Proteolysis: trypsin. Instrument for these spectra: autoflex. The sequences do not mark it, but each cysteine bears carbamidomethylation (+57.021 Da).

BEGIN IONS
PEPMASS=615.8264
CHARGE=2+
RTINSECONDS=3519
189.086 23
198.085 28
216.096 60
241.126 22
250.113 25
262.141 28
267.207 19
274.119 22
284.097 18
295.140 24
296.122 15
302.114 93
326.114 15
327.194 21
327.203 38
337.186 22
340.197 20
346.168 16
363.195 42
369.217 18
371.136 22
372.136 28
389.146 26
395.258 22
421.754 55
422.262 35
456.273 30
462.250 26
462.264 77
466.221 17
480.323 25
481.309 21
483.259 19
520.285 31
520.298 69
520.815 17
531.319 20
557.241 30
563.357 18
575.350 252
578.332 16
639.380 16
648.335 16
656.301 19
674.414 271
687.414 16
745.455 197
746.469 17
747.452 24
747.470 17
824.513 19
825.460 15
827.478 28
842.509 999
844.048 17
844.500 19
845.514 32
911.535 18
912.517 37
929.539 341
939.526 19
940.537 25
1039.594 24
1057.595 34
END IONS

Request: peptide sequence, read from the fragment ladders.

The precursor is at m/z 615.8264, its charge is 2+, and its neutral mass is 1229.638 Da.

y ions: C-terminus first, starting mass water plus a proton (19.018):
y? 363.195: +344.177 = an unread stretch
y? 462.264: +99.069 = V
y? 575.350: +113.086 = L/I
y? 674.414: +99.064 = V
y? 745.455: +71.041 = A
y? 842.509: +97.054 = P
y? 929.539: +87.030 = S
y? 1057.595: +128.056 = Q
Interval from the last y ion to the full peptide (MH+): 173.05 = M with the terminal +42.01

The b series is read from the N-terminus and starts from a proton (1.007):
b2 302.114: +301.107 = perhaps D + W (order unknown)
b3 389.146: +87.032 = S
b5 557.241: +168.095 = perhaps A + P (order unknown)
b6 656.301: +99.060 = V

Putting the steps together: (ac)-MQSPAVLV[344.177]. This is not a full sequence. L is written for L/I.

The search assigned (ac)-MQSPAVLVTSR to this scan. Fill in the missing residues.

344.177 Da is TSR, whose residues add up to 344.181.
The whole peptide comes to 1229.644 Da, against 1229.638 measured.

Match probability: 99%
Fragment matches: 363.195 = y3 | 462.264 = y4 | 575.350 = y5 | 674.414 = y6 | 745.455 = y7 | 842.509 = y8 | 421.754 = y8^2+ | 929.539 = y9 | 1057.595 = y10 | 302.114 = b2 | 389.146 = b3 | 557.241 = b5 | 656.301 = b6 | 346.168 = y3-NH3 | 911.535 = y9-H2O | 912.517 = y9-NH3 | 456.273 = y9-H2O^2+ | 1039.594 = y10-H2O | 520.298 = y10-H2O^2+ | 371.136 = b3-H2O | 274.119 = a2 | 189.086 = int TS | 198.085 = int QS-H2O | 216.096 = int QS